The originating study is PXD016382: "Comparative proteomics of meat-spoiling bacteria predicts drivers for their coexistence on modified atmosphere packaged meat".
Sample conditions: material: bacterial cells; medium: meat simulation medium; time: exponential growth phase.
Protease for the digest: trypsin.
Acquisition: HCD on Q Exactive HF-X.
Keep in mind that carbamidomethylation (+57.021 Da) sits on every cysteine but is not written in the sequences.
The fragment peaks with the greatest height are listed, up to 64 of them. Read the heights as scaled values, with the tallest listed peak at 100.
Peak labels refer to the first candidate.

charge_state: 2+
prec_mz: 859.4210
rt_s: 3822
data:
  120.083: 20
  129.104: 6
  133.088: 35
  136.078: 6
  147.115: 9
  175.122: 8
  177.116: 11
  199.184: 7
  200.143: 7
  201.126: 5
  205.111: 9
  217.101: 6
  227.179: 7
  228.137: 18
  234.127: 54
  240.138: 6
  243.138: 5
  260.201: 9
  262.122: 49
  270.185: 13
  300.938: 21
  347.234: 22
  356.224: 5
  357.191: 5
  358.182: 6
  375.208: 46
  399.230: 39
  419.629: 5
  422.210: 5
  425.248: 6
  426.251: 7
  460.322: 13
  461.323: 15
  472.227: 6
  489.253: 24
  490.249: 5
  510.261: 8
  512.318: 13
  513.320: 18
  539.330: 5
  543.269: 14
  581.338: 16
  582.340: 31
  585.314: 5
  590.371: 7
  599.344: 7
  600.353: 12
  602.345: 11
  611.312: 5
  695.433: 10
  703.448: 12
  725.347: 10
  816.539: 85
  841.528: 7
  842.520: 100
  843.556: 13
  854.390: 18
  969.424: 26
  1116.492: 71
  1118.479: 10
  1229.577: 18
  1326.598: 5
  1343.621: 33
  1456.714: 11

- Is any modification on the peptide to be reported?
  No reportable modification.

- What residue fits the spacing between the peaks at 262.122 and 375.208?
  Observed difference: 113.086. Matching residue: leucine or isoleucine (L/I). Residue mass: 113.084.

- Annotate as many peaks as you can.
  120.083 imm F | 175.122 y(1) | 234.127 a(2) | 262.122 b(2) | 358.182 b(3)-NH3 | 375.208 b(3) | 472.227 b(4)-NH3 | 489.253 b(4) | 510.261 y(4) | 585.314 b(5)-NH3 | 602.345 b(5) | 611.312 y(5) | 725.347 y(6) | 854.390 y(7) | 969.424 y(8) | 1116.492 y(9) | 1229.577 y(10) | 1326.598 y(11)-NH3 | 1343.621 y(11) | 1456.714 y(12)

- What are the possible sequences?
  #1 NFLNIFDENTGFMR - near certain

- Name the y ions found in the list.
  y1, y4, y5, y6, y7, y8, y9, y10, y11 and y12.

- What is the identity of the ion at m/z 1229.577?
  That peak, m/z 1229.577, is y(10): the last 10 residues (IFDENTGFMR), charge 1+.

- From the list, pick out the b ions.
  b2, b3, b4 and b5.